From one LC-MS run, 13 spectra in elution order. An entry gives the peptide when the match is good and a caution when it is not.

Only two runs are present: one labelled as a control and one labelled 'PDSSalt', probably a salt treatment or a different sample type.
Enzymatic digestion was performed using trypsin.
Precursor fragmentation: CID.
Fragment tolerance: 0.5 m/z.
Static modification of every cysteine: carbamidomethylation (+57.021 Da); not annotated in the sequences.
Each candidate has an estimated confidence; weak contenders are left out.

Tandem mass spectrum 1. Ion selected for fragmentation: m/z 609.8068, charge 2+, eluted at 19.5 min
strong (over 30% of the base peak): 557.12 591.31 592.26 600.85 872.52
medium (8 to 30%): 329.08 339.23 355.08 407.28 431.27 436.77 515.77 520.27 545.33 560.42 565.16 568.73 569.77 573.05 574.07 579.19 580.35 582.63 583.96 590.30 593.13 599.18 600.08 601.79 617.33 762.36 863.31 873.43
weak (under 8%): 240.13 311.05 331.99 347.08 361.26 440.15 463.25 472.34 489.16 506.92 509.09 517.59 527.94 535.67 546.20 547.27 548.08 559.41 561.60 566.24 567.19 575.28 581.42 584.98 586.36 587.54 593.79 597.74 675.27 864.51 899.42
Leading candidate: STSAPSAGAGSAVR
Chance of being right: 99%
Molecular formula: C48H83N17O20; Share of listed intensity explained: 31%; Measured neutral mass: 1217.599 Da
Matched peaks: 600.85 (precursor-H2O^2+); 872.52 (y10); 436.77 (y10^2+); 873.43 (y10 iso1); 515.77 (y12^2+); 560.42 (y6); 329.08 (b4-H2O); 617.33 (y7); 489.16 (y5); 347.08 (b4); 561.60 (y6 iso1)

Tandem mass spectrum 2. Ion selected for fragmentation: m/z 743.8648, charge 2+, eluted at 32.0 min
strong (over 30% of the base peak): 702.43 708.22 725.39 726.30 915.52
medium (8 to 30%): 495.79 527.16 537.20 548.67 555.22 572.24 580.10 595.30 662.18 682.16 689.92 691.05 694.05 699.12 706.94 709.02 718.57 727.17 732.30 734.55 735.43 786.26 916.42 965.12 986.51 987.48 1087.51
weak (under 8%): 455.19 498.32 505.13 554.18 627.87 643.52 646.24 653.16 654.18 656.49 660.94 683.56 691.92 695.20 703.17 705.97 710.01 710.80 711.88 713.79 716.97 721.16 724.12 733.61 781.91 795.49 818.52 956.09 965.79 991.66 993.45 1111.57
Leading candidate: ANDVTAPGGGALSGGSR
Chance of being right: 85%
Molecular formula: C59H99N21O24; Share of listed intensity explained: 32%; Measured neutral mass: 1485.715 Da
Matched peaks: 915.52 (y11); 708.22 (y16^2+ or b8-H2O); 916.42 (y11 iso1); 572.24 (b6); 986.51 (y12); 1087.51 (y13); 555.22 (b6-NH3); 987.48 (y12 iso1); 554.18 (b6-H2O); 818.52 (y10); 1111.57 (b13)

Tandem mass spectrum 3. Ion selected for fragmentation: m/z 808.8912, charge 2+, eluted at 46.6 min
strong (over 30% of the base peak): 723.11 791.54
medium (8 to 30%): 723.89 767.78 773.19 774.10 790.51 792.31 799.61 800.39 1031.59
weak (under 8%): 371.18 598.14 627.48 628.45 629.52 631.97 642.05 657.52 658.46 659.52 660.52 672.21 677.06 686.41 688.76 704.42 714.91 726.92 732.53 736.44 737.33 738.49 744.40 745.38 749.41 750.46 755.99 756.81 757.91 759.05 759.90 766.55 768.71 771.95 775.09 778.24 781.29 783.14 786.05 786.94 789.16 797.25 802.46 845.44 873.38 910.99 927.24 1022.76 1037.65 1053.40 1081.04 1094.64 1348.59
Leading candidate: VAQ(deam)ADEEAGSLLQER
Chance of being right: 95%
Molecular formula: C66H109N19O28; Share of listed intensity explained: 12%; Measured neutral mass: 1615.768 Da
Matched peaks: 799.61 (precursor-H2O^2+); 745.38 (y6); 371.18 (b4); 797.25 (b8-H2O); 658.46 (y5); 744.40 (b7); 873.38 (y8); 598.14 (b6-NH3); 802.46 (y7)

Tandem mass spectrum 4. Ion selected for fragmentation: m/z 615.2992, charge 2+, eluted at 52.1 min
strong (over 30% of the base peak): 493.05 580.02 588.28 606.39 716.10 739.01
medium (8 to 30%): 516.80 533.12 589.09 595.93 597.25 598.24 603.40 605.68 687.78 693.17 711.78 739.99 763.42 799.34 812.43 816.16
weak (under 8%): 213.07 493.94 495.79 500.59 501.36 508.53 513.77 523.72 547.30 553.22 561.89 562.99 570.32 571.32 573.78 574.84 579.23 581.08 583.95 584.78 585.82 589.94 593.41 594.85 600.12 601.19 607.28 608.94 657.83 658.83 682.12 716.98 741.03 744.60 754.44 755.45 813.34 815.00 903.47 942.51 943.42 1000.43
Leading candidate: DLGMGPLDGEPK isolated at M+1
Chance of being right: 55%
Measured neutral mass: 1228.584 Da (M+1 peak)
Matched peaks: 605.68 (precursor-H2O^2+); 799.34 (b8); 812.43 (y8); 1000.43 (y10); 553.22 (b6-H2O); 755.45 (y7)

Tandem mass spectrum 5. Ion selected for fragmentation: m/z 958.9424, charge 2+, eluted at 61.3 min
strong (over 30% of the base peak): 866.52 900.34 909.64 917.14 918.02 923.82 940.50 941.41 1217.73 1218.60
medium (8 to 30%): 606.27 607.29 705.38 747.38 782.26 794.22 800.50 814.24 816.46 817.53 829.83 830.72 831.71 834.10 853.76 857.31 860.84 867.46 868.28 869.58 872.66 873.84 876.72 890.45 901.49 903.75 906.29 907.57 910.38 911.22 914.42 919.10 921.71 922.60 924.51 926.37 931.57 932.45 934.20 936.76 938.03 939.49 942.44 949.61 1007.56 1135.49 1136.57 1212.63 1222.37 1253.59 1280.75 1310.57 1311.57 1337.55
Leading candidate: LAFCSDSPVAYVTEDNK isolated at M+1
Chance of being right: 99%
Molecular formula: C83H126N20O30S; Share of listed intensity explained: 15%; Measured neutral mass: 1915.870 Da (M+1 peak)
Matched peaks: 866.52 (y15^2+); 868.28 (y7); 606.27 (y5); 949.61 (precursor-H2O^2+); 1135.49 (y10); 1310.57 (b12); 939.49 (y8); 705.38 (y6); 1311.57 (b12 iso1); 1337.55 (y12); 607.29 (y5 iso1)

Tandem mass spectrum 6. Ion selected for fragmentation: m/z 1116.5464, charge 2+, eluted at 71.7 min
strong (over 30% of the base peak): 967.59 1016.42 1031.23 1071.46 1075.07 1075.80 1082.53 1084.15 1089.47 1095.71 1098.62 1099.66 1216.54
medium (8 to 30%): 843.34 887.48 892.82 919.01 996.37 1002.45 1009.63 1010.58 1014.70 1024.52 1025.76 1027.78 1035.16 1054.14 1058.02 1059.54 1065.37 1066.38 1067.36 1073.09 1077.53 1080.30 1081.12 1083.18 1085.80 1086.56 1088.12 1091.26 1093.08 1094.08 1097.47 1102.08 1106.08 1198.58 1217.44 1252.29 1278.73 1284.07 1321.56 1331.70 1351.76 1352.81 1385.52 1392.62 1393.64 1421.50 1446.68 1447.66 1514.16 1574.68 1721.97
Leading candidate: IANPDFKDDPYIYAFDSLK
Chance of being right: 99%
Molecular formula: C105H150N22O32; Share of listed intensity explained: 21%; Measured neutral mass: 2231.078 Da
Matched peaks: 967.59 (y16^2+); 1216.54 (y10); 1016.42 (b9); 919.01 (y15^2+); 1217.44 (y10 iso1); 1024.52 (y17^2+); 1446.68 (y12); 1721.97 (y14); 1198.58 (y10-H2O); 1574.68 (y13); 1331.70 (y11); 843.34 (y7)

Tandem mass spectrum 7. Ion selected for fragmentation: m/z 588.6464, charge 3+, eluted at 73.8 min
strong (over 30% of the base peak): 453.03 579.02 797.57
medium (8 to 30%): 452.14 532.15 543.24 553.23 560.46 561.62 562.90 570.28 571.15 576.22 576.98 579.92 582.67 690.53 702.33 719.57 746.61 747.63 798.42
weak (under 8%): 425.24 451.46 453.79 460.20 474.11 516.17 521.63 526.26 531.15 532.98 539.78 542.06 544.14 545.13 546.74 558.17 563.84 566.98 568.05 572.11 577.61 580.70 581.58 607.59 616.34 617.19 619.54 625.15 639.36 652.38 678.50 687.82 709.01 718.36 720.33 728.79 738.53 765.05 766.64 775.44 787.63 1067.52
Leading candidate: VAEILLDEDSFAATIR isolated at M+1
Chance of being right: 90%
Molecular formula: C78H127N19O27; Share of listed intensity explained: 11%; Measured neutral mass: 1762.917 Da (M+1 peak)
Matched peaks: 582.67 (precursor-H2O^3+); 562.90 (y10^2+); 543.24 (b10^2+); 678.50 (y6); 460.20 (y4); 639.36 (b6); 526.26 (b5)

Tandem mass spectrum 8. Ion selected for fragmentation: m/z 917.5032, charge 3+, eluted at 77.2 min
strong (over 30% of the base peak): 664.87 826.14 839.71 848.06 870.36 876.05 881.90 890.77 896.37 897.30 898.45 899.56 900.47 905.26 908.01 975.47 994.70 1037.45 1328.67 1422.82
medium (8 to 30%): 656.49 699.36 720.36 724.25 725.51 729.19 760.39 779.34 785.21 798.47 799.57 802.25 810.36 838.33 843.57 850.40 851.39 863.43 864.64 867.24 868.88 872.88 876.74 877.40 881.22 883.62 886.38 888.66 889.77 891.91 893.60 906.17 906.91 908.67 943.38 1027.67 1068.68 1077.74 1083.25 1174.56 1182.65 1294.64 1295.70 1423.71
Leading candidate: PLFQLVQGQGIIQPQQPAQYEVIR
Chance of being right: 90%
Molecular formula: C126H200N34O35; Share of listed intensity explained: 24%; Measured neutral mass: 2749.488 Da
Matched peaks: 664.87 (y11^2+); 975.47 (y8); 1328.67 (y11); 870.36 (y15^2+); 1422.82 (b13); 883.62 (b8); 1294.64 (b12); 798.47 (a7); 760.39 (b14^2+); 1182.65 (b21^2+); 1423.71 (b13 iso1); 888.66 (b16^2+); 729.19 (y12^2+); 1295.70 (b12 iso1)

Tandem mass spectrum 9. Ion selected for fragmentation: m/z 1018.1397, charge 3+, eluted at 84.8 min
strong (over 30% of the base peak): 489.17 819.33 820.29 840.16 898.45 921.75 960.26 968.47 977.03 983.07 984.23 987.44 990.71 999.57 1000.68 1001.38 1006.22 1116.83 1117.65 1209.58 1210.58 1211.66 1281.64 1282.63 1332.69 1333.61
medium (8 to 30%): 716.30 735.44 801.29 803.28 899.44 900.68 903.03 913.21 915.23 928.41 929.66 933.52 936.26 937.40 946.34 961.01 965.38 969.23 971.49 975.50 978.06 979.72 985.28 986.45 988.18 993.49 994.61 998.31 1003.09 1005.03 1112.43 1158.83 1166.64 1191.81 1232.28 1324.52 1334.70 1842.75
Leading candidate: MGTRFASWDNPGLCTAETAGGAPAGVAVCK
Chance of being right: 90%
Molecular formula: C129H202N38O42S3; Share of listed intensity explained: 18%; Measured neutral mass: 3051.397 Da
Matched peaks: 1000.68 (y21^2+); 1210.58 (b24^2+); 921.75 (y27^3+); 968.47 (y11-H2O); 801.29 (y8); 1158.83 (y13); 929.66 (y10); 998.31 (b18^2+); 937.40 (b8); 1324.52 (b27^2+)

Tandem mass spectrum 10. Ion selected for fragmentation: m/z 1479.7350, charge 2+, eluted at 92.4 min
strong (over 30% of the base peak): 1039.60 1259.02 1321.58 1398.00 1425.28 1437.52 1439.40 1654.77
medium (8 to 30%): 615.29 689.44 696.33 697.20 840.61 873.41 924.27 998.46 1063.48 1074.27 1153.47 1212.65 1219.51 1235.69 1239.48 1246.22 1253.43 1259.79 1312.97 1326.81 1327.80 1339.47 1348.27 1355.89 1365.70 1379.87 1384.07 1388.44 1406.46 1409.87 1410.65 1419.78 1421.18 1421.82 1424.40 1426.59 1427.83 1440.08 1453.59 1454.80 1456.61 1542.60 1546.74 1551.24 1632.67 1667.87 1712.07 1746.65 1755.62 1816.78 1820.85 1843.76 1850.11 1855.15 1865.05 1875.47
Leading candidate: GLN(deam)GVPDIVECSYVQSTVTELPFFASK
Chance of being right: 30%
Not ruled out: GLNGVPDIVECSYVQSTVTELPFFASK isolated at M+1 (prob. 20%)
Measured neutral mass: 2957.455 Da
Matched peaks for the first candidate: 1259.02 (y22^2+); 1039.60 (y9); 1454.80 (y13); 696.33 (y6); 1239.48 (y11); 1326.81 (y12); 1632.67 (b15); 1820.85 (b17)

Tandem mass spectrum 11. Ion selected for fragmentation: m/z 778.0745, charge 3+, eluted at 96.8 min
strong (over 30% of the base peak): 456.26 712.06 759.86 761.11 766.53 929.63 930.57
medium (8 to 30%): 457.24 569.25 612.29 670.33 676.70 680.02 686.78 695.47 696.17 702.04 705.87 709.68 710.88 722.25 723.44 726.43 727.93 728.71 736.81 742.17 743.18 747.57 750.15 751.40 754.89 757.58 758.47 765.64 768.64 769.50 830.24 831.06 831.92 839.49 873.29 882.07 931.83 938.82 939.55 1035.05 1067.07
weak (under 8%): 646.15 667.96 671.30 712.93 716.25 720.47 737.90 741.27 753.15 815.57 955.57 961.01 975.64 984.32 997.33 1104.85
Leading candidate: VVPFIGAMGGDLDFLETLPSPR isolated at M+1
Chance of being right: 75%
Measured neutral mass: 2331.202 Da (M+1 peak)
Matched peaks: 929.63 (b10 or b18-H2O^2+); 456.26 (y4); 1067.07 (y20^2+); 882.07 (b17^2+); 938.82 (b18^2+); 457.24 (y4 iso1); 702.04 (y12^2+); 569.25 (y5); 670.33 (y6)

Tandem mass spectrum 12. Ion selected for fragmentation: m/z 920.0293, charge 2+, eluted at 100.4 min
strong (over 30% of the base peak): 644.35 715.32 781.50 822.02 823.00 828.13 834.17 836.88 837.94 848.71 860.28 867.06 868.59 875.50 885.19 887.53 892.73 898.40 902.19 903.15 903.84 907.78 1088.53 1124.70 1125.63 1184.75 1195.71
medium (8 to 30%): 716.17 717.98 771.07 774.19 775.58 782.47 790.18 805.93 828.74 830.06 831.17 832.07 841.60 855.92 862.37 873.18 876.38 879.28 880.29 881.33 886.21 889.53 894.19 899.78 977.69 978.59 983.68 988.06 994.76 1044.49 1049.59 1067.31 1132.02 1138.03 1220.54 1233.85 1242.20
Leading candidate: GTPIAVKRILPSLSDDR isolated at M+1
Chance of being right: 30%
Not ruled out: LFPAWLGILLAPTEAAR (prob. 10%)
Measured neutral mass: 1838.044 Da (M+1 peak)
Matched peaks for the first candidate: 1049.59 (b10); 1233.85 (b12)

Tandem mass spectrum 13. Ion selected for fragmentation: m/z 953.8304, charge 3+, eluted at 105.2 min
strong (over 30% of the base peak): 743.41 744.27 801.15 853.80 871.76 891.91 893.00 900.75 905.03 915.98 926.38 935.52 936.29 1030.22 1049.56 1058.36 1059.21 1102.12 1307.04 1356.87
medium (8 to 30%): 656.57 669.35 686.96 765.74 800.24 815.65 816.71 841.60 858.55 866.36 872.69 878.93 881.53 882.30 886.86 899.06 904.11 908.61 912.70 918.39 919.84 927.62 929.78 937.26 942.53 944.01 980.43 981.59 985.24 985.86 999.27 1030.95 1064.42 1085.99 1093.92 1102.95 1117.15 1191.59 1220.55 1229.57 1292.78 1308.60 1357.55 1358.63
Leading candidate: DDVVTHILSGLGAGFFAVCVGSPVDVVK isolated at M+1
Chance of being right: 90%
Molecular formula: C129H204N32O39S; Share of listed intensity explained: 32%; Measured neutral mass: 2858.469 Da (M+1 peak)
Matched peaks: 1059.21 (y10); 1058.36 (b21^2+); 743.41 (y7); 900.75 (b18^2+); 1356.87 (b27^2+); 1102.12 (b22^2+); 1030.22 (b20^2+); 744.27 (y7 iso1); 1307.04 (b26^2+); 800.24 (y8); 882.30 (y9-NH3); 1229.57 (y12); 980.43 (b19^2+ or b9)